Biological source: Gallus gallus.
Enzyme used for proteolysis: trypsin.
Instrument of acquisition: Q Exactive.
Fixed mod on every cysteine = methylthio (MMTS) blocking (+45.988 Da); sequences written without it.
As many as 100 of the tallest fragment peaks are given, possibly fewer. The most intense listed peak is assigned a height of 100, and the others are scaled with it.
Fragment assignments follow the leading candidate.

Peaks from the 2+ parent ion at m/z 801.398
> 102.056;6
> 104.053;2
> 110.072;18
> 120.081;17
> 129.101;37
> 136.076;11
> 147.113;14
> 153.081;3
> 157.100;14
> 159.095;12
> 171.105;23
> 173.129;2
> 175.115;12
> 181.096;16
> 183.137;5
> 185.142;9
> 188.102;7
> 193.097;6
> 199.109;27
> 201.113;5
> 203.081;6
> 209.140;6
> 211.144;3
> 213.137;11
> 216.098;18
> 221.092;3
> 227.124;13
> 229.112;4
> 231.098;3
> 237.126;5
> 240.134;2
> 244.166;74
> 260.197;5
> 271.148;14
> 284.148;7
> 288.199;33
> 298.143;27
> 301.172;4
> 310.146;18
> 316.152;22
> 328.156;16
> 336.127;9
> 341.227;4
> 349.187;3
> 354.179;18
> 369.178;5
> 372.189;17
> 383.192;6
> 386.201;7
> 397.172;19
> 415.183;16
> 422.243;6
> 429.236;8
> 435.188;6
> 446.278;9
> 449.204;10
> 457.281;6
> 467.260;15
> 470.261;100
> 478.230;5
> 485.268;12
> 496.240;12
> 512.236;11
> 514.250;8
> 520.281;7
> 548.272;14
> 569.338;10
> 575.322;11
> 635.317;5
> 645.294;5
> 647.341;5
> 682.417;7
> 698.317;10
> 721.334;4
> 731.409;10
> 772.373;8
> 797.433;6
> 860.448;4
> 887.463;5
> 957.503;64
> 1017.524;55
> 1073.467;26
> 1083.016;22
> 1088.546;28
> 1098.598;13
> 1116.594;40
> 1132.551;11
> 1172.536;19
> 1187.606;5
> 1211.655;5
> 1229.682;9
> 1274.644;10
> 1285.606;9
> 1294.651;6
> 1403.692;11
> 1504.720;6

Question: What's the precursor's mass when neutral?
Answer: M = (m/z − 1.00728) × 2 = 1600.781 Da.

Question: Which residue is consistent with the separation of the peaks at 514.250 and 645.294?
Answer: Taking the difference yields 131.044, in agreement with methionine (M), residue mass 131.040.

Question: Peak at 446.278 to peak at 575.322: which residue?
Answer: It works out to 129.044, which fits glutamate (E) (residue mass 129.043).

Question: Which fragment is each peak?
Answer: 147.11 y1+, 260.20 y2+, 446.28 y3+, 575.32 y4+, 731.41 y6+, 860.45 y7+, 957.50 y8+, 1088.55 y9+, 1187.61 y10+, 1274.64 y11+, 1403.69 y12+, 1504.72 y13+, 199.11 b2+, 328.16 b3+, 415.18 b4+, 514.25 b5+, 645.29 b6+, 129.10 y1-H2O+, 181.10 b2-H2O+, 397.17 b4-H2O+, 496.24 b5-H2O+, 316.15 internal ESV, 383.19 internal PEGV, 512.24 internal PEGVE, 698.32 internal PEGVEW, 102.06 immonium E, 104.05 immonium M, 159.10 immonium W

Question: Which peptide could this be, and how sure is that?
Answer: PTESVMPEGVEWIK
Estimated probability: 0.99

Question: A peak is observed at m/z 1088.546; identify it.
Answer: m/z 1088.546 = y9+; the last 9 residues (MPEGVEWIK), charge 1+.